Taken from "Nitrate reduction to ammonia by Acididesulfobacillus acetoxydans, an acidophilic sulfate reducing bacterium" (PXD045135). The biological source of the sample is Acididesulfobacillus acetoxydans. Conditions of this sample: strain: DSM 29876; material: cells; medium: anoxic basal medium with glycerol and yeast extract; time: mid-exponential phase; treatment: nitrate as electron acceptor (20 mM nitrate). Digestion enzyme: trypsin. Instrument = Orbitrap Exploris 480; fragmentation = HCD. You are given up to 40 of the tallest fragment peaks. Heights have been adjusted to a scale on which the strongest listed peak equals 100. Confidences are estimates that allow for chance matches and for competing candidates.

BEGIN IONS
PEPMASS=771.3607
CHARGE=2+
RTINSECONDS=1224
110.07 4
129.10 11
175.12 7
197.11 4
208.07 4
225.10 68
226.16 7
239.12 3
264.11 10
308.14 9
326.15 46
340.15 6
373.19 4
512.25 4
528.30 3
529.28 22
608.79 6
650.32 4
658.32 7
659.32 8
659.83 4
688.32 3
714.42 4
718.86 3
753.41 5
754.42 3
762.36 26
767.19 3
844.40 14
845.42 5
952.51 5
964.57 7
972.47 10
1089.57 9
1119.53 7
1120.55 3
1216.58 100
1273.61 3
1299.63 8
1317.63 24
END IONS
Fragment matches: 175.12 -> y1, 529.28 -> y4, 658.32 -> y5, 844.40 -> y6, 972.47 -> y7, 1119.53 -> y8, 1216.58 -> y9, 608.79 -> y9++, 1317.63 -> y10, 659.32 -> y10++, 225.10 -> b2, 326.15 -> b3, 512.25 -> y4-NH3, 1299.63 -> y10-H2O, 650.32 -> y10-H2O++, 308.14 -> b3-H2O, 197.11 -> a2, 762.36 -> precursor-H2O++, 239.12 -> HT internal, 688.32 -> PFQWE internal, 110.07 -> Imm-H
Sequences that fit: {"SHTPFQWEPQER": "99%"}
Mods: none
Theoretical neutral mass: 1540.7059 Da
Explained intensity: 80%
Residues whose order the peaks leave open: S1-H2, P9-E11